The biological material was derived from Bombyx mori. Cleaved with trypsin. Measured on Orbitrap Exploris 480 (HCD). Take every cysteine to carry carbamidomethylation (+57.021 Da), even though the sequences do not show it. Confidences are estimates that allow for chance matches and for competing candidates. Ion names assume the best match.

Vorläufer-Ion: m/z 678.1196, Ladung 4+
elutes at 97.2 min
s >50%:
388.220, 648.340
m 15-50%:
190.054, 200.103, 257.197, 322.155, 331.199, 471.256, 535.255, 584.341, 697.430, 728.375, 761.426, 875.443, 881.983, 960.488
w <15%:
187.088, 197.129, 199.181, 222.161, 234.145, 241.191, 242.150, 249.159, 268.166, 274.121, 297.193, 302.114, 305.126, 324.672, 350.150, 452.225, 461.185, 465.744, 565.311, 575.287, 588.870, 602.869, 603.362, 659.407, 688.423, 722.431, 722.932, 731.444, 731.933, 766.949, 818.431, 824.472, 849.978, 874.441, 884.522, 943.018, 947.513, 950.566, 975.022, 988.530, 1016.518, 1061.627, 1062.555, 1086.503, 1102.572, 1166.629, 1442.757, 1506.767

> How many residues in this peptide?
Residues: 25.

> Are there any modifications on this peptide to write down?
Yes, record oxidation on M8 and oxidation on M21.

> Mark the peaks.
234.15 = y2 +SK | 331.20 = y3 +P | 388.22 = y4 +G | 535.26 = y5 +M[Oxidation] | 648.34 = y6 +L | 324.67 = y6^2+ | 761.43 = y7 +L | 947.51 = y8 +W | 818.43 = y23^3+ | 257.20 = b2 +KK | 602.87 = b11^2+ | 659.41 = b12^2+ +L | 731.44 = b14^2+ +GS | 766.95 = b15^2+ +A | 824.47 = b16^2+ +D | 881.98 = b17^2+ +D | 975.02 = b18^2+ +W | 471.26 = y5-CH4SO | 584.34 = y6-CH4SO | 697.43 = y7-CH4SO | 465.74 = y8-NH3^2+ | 722.43 = b14-H2O^2+ | 722.93 = b14-NH3^2+ | 197.13 = internal PV | 268.17 = internal PVA | 274.12 = internal DW-CO | 302.11 = internal DW

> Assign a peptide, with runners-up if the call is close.
KKPVALLM[Oxidation]HGLLGSADDWLLM[Oxidation]GPSK (prob. 99%)
Another precursor seems to contribute: AQWYLQPAKYDKDNLFYIYNR, 4+, precursor 678.09. Ions: 200.10 = b2 | 452.23 = y3 | 565.31 = y4 | 728.38 = y5 | 875.44 = y6 | 988.53 = y7 | 1102.57 = y8